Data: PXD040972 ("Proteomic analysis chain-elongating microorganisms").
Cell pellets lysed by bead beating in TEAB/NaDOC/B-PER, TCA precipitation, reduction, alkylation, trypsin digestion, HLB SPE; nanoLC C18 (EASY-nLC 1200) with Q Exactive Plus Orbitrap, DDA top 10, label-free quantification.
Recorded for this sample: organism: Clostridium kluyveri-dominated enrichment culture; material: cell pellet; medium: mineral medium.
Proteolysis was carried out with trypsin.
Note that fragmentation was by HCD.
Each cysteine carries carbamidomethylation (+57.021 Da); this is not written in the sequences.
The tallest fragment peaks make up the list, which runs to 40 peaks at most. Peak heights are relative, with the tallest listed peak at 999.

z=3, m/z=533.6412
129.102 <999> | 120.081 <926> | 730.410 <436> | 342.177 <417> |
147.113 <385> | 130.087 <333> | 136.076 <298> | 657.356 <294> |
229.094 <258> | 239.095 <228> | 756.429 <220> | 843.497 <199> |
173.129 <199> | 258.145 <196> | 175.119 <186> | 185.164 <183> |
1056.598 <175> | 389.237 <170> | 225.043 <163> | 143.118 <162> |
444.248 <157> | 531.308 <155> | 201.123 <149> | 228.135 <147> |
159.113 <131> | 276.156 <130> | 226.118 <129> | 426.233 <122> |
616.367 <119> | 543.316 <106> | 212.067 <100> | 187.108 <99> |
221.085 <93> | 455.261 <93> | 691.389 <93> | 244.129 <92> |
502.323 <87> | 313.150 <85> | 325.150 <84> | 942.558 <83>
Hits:
- VSDKINVINNLLEK, 0.99
Formula: C70H123N19O23
Monoisotopic mass: 1597.9039 Da
Error: -1.3 ppm
Intensity explained: 56%
Backbone bonds with an ion: 10 of 13
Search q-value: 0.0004
Residues whose order the peaks leave open: V1-S2, D3-I5
Annotation:
m/z 147.11: y1
m/z 276.16: y2
m/z 389.24: y3
m/z 502.32: y4
m/z 616.37: y5
m/z 730.41: y6
m/z 843.50: y7
m/z 942.56: y8
m/z 1056.60: y9
m/z 187.11: b2
m/z 543.32: b5
m/z 657.36: b6
m/z 756.43: b7
m/z 129.10: y1-H2O
m/z 130.09: y1-NH3
m/z 258.15: y2-H2O
m/z 159.11: a2
m/z 342.18: int. INN
m/z 444.25: int. SDKI
m/z 455.26: int. INNL